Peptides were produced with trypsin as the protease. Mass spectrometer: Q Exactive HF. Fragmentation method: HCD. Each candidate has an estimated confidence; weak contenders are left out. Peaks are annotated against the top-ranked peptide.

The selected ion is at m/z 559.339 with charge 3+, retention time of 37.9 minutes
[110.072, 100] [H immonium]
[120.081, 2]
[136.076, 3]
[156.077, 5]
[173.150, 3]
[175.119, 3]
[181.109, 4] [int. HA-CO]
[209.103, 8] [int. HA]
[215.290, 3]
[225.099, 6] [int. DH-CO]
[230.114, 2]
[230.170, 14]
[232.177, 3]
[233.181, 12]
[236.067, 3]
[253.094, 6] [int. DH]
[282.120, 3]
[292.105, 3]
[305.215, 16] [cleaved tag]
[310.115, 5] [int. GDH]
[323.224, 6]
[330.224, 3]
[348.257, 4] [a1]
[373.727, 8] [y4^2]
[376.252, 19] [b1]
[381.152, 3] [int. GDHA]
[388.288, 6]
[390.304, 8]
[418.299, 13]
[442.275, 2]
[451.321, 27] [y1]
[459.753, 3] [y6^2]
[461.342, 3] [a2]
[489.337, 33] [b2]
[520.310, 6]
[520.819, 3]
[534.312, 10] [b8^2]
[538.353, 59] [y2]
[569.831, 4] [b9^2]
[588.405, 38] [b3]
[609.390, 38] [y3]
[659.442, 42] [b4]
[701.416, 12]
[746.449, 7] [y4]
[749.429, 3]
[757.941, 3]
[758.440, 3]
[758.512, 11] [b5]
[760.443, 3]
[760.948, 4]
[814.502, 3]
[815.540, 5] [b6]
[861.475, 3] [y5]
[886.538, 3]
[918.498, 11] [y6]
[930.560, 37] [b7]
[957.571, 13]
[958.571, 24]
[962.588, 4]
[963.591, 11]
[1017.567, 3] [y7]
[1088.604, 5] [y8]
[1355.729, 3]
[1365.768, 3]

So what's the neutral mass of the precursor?
From (m/z − 1.00728) × 3 we get 1674.995 Da.

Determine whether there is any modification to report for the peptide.
Yes, the peptide bears a TMTpro tag on the N-terminus and a TMTpro tag on K11.

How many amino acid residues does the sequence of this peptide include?
The peptide has 11 residues.

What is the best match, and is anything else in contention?
[TMTpro]-ALVAVGDHASK[TMTpro]
Chance of being right: 99%

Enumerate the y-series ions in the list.
y1, y2, y3, y4, y5, y6, y7 and y8.